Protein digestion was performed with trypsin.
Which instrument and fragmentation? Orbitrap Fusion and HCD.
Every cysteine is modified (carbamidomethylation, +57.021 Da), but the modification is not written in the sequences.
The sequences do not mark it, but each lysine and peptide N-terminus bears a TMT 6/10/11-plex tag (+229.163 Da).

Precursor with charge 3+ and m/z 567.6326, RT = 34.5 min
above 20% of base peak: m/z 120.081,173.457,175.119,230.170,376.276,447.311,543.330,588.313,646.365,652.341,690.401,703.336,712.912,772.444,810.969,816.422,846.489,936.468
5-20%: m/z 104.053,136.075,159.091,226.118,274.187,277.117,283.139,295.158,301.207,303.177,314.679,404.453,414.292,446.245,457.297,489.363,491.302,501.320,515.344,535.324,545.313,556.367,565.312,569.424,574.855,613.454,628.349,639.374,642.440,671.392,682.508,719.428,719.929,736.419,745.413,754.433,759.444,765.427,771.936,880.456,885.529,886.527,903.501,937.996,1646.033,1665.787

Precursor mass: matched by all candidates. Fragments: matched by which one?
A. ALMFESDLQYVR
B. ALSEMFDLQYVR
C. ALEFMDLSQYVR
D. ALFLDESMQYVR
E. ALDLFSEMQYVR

Answer: C
Ion matches (b and y): 6 for A, 6 for B, 11 for C, 5 for D and 5 for E.

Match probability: 99%
Interpreted peaks:
| m/z | ion |
|---|---|
| 104.053 | immonium M |
| 120.081 | immonium F |
| 136.075 | immonium Y |
| 175.119 | y1 |
| 230.170 | whole tag |
| 274.187 | y2 |
| 301.207 | b1 |
| 414.292 | b2 |
| 515.344 | a3 |
| 543.330 | b3 |
| 565.312 | y4 |
| 652.341 | y5 |
| 690.401 | b4 |
| 765.427 | y6 |
| 880.456 | y7 |
| 936.468 | b6 |